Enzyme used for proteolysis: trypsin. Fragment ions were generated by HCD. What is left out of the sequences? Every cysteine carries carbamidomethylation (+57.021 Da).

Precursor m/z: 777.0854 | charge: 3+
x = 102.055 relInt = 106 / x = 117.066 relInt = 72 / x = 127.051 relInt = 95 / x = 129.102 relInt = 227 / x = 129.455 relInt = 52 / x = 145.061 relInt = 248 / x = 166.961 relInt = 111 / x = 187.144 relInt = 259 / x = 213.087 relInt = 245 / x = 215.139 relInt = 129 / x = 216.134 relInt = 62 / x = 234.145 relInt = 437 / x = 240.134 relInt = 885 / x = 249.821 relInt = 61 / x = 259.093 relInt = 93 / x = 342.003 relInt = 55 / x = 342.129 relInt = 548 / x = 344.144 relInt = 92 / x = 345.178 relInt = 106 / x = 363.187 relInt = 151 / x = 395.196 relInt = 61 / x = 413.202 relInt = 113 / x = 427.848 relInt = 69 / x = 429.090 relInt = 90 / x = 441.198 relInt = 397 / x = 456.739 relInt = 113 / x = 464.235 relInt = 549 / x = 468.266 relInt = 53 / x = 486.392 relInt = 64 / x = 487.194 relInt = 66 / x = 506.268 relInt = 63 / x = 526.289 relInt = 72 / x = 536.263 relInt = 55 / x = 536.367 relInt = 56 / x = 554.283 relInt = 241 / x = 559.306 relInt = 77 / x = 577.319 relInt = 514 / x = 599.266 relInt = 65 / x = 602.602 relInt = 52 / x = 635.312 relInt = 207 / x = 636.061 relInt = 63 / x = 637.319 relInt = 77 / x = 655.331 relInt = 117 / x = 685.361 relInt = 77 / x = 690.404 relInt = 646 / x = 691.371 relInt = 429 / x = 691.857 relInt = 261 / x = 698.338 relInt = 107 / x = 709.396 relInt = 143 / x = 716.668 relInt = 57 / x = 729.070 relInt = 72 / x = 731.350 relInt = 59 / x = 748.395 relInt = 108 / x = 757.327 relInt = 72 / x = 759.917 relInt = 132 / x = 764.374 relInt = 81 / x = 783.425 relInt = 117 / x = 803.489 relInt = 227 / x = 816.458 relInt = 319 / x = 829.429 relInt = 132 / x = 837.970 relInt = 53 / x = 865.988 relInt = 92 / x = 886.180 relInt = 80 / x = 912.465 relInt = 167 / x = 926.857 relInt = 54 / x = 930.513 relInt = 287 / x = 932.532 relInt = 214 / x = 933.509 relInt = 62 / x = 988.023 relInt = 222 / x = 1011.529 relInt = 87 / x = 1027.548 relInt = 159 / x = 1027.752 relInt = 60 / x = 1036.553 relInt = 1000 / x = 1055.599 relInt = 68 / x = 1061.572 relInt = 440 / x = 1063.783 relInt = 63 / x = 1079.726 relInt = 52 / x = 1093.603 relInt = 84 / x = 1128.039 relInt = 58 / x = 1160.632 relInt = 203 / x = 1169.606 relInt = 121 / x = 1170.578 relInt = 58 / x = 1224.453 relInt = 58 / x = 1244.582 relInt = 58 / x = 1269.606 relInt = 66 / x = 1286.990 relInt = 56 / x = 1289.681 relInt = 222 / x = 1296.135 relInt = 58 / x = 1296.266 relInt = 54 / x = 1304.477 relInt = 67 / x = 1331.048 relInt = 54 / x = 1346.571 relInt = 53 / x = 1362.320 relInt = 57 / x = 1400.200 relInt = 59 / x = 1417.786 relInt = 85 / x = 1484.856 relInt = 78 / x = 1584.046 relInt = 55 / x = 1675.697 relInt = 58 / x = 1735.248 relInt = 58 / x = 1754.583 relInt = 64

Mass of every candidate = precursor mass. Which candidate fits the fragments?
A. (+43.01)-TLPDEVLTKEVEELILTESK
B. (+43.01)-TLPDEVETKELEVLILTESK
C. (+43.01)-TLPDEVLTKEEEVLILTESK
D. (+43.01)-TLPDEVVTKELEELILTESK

The peptide is (+43.01)-TLPDEVLTKEVEELILTESK (A). Matched b and y ion counts: 24 for A, 15 for B, 22 for C and 17 for D.

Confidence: 99%
Ions assigned: y(2) at 234.145, y(3) at 363.187, y(4) at 464.235, y(5) at 577.319, y(6) at 690.404, y(7) at 803.489, y(8) at 932.532, y(9) at 1061.572, y(10) at 1160.632, y(11) at 1289.681, y(12) at 1417.786, y(12)++ at 709.396, y(13)++ at 759.917, y(14)++ at 816.458, y(15)++ at 865.988, y(16)++ at 930.513, y(17)++ at 988.023, y(18)++ at 1036.553, y(18)+++ at 691.371, y(19)+++ at 729.070, b(1) at 145.061, b(5) at 599.266, b(6) at 698.338, b(8) at 912.465, b(10) at 1169.606, b(16)++ at 933.509, y(1)-H2O at 129.102, y(2)-H2O at 216.134, y(3)-H2O at 345.178, y(5)-H2O at 559.306, y(18)-H2O++ at 1027.548, b(2)-H2O at 240.134, a(1) at 117.066, LT-CO internal at 187.144, PD internal at 213.087, LT internal at 215.139, EE internal at 259.093, PDE internal at 342.129, DEV internal at 344.144, PDEV internal at 441.198, PDEVL internal at 554.283, PDEVLT internal at 655.331, imm(E) at 102.055